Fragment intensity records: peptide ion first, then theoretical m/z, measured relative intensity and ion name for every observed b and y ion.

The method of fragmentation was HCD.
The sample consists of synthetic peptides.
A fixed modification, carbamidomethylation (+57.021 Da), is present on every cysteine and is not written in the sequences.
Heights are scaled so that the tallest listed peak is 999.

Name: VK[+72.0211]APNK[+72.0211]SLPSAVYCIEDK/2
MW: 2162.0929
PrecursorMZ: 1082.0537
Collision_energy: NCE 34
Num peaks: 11
147.113 114 y_1
262.140 205 y_2
300.192 999 b_2
371.229 619 b_3
391.182 199 y_3
468.282 67 b_4
504.266 186 y_4
582.325 71 b_5
782.441 82 b_6
869.473 50 b_7
982.557 31 b_8

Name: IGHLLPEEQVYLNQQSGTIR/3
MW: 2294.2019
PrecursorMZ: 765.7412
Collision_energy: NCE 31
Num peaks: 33
171.113 75 b_2
175.119 689 y_1
288.203 229 y_2
308.172 247 b_3
389.251 99 y_3
395.214 19 y_7++
421.256 406 b_4
445.243 341 b_8++
446.272 197 y_4
508.778 16 y_9++
509.272 364 b_9++
533.304 467 y_5
534.340 999 b_5
558.806 231 b_10++
590.309 90 y_10++
640.338 234 b_11++
661.363 646 y_6
760.435 131 b_7
789.421 559 y_7
881.442 86 y_15++
881.960 12 b_15++
889.478 129 b_8
903.464 951 y_8
1004.510 16 b_18++
1016.548 736 y_9
1017.536 870 b_9
1116.605 545 b_10
1179.612 643 y_10
1278.680 169 y_11
1279.668 174 b_11
1392.752 30 b_12
1406.739 12 y_12
1506.795 8 b_13

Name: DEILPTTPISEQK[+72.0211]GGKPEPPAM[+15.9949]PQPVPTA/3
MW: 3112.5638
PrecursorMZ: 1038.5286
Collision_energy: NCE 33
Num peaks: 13
191.103 183 y_2
245.077 655 b_2
288.155 999 y_3
358.161 560 b_3
387.224 15 y_4
471.245 75 b_4
484.277 115 y_5
669.345 16 b_6
709.388 71 y_7
770.393 42 b_7
1121.566 38 y_11
1129.581 16 b_21++
1524.779 24 b_13

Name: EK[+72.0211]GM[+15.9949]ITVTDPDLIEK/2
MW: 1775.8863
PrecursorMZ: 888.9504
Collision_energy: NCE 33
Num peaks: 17
147.113 134 y_1
276.155 132 y_2
330.166 177 b_2
387.187 164 b_3
389.239 139 y_3
424.215 93 b_7++
502.324 163 y_4
534.223 61 b_4
647.307 29 b_5
714.403 999 y_6
829.430 149 y_7
930.478 354 y_8
948.471 27 b_8
1029.546 220 y_9
1130.594 522 y_10
1243.678 210 y_11
1447.735 106 y_13

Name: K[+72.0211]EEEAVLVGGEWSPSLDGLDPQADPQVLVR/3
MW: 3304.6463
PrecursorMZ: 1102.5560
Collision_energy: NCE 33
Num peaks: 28
175.119 124 y_1
274.187 46 y_2
330.166 83 b_2
356.229 17 y_6++
387.271 120 y_3
459.209 87 b_3
486.340 44 y_4
561.817 134 y_10++
588.251 50 b_4
614.398 17 y_5
659.288 71 b_5
711.451 999 y_6
758.357 107 b_6
826.478 119 y_7
871.441 87 b_7
897.515 142 y_8
910.481 29 y_17++
970.509 40 b_8
1025.574 52 y_9
1084.552 10 b_10
1122.627 740 y_10
1213.595 21 b_11
1237.654 192 y_11
1350.738 15 y_12
1407.759 66 y_13
1486.706 12 b_13
1522.786 56 y_14
1819.955 42 y_17

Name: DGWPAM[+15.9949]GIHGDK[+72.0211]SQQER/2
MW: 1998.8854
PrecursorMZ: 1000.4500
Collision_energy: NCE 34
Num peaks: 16
175.119 253 y_1
359.135 132 b_3
432.220 76 y_3
456.188 68 b_4
578.771 232 y_9++
647.311 121 y_5
737.341 107 y_12++
821.386 713 y_14++
847.427 483 y_6
942.937 95 y_16++
962.454 84 y_7
1019.475 879 y_8
1156.534 999 y_9
1269.618 95 y_10
1326.640 423 y_11
1544.712 79 y_13

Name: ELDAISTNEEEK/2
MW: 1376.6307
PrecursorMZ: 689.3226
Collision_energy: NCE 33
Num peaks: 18
147.113 71 y_1
243.134 94 b_2
276.155 86 y_2
358.161 146 b_3
405.198 88 y_3
429.198 139 b_4
475.227 5 y_8++
534.241 106 y_4
542.282 11 b_5
629.314 5 b_6
648.284 80 y_5
749.331 157 y_6
836.363 999 y_7
949.447 318 y_8
1020.484 161 y_9
1135.511 299 y_10
1231.532 4 b_11
1248.595 8 y_11

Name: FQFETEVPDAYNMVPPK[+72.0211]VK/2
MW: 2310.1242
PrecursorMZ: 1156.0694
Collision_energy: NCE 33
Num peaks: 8
147.113 71 y_1
276.134 240 b_2
423.203 49 b_3
446.297 42 y_3
543.350 100 y_4
640.403 999 y_5
739.471 49 y_6
1430.735 148 y_12

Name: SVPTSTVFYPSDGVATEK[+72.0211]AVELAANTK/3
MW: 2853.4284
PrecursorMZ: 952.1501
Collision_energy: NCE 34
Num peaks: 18
147.113 457 y_1
248.160 297 y_2
284.160 92 b_3
362.203 635 y_3
433.241 627 y_4
472.240 88 b_5
504.278 672 y_5
573.288 150 b_6
617.362 382 y_6
672.356 97 b_7
746.404 657 y_7
845.473 653 y_8
916.510 999 y_9
936.981 175 y_18++
1116.626 603 y_10
1245.668 219 y_11
1346.716 379 y_12
1417.753 399 y_13